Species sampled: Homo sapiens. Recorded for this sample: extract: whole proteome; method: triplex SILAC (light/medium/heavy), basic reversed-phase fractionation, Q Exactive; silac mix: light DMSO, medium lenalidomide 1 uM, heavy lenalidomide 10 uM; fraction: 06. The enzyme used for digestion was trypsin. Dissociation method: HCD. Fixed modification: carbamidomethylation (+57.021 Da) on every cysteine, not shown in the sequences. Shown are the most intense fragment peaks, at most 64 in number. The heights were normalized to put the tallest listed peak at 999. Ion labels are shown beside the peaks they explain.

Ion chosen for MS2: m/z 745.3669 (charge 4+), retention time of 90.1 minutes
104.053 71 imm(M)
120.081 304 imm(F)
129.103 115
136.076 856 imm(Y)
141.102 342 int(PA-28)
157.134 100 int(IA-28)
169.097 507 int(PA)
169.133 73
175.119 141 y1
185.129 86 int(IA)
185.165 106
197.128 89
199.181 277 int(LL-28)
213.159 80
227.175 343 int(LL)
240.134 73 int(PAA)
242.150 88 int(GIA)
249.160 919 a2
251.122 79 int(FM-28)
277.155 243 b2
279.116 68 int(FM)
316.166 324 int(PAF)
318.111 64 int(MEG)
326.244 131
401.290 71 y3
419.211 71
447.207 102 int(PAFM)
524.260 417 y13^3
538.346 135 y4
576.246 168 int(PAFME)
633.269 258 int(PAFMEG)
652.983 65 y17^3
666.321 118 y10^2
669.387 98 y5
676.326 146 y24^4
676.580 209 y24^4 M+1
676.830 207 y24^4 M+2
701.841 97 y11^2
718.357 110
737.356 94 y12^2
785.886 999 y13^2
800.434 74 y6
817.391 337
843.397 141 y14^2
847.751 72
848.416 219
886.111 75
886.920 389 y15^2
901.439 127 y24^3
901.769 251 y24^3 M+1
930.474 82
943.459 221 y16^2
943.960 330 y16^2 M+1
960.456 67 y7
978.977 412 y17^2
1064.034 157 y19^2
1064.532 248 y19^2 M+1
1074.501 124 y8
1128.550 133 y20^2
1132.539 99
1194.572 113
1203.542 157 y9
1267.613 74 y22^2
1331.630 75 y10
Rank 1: LYPAFMEGIALSDPAAKENCMMHLLR (very strong)
Modifications: only the fixed ones
Monoisotopic mass: 2977.4322 Da
Explained intensity: 86%
Bond coverage: 20 of 25
Neutral mass: 2977.438 Da
Residues the ladder does not order: L1-Y2, P3-A4, F5-M6, G8-I9